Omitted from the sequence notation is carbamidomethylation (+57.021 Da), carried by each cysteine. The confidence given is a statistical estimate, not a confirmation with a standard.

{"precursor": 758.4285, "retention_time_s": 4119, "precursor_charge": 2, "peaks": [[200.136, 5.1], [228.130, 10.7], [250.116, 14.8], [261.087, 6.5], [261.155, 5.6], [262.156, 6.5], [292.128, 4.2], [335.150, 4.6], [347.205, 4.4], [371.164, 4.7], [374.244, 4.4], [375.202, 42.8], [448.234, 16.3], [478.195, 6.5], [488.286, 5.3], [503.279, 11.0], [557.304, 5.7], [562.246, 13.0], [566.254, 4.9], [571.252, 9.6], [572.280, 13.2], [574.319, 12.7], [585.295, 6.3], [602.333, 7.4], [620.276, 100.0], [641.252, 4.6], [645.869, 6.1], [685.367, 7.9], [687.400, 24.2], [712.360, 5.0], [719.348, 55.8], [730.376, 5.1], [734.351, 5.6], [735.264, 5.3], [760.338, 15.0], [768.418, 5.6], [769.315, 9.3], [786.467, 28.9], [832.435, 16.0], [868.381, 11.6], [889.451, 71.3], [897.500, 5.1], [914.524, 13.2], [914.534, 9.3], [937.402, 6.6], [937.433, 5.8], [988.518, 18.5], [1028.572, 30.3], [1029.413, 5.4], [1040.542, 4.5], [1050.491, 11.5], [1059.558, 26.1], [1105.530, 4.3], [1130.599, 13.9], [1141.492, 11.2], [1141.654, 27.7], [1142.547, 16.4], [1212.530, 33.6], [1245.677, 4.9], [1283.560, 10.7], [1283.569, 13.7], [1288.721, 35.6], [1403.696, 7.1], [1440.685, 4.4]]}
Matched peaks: 261.155: y2 +NK, 374.244: y3 +I, 503.279: y4 +E, 574.319: y5 +A, 687.400: y6 +L, 786.467: y7 +V, 914.534: y8 +Q, 1028.572: y9 +N, 1141.654: y10 +L, 1288.721: y11 +F, 228.130: b2 +NI, 375.202: b3 +F, 488.286: b4 +L, 602.333: b5 +N, 730.376: b6 +Q, 897.500: y8-NH3, 585.295: b5-NH3, 200.136: a2, 347.205: a3
Best hit: NIFLNQVLAEINK
How sure: firm, 99%
Molecular formula: C69H114N18O20; Precursor mass error: -2.1 ppm; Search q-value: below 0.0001; Observed mass: 1514.842 Da

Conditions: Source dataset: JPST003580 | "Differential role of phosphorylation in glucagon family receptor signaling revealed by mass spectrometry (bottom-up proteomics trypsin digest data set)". The sample originates from Homo sapiens. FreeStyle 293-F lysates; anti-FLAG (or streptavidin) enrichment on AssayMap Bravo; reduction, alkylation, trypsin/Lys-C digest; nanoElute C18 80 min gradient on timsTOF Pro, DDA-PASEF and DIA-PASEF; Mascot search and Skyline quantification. Protease used: trypsin.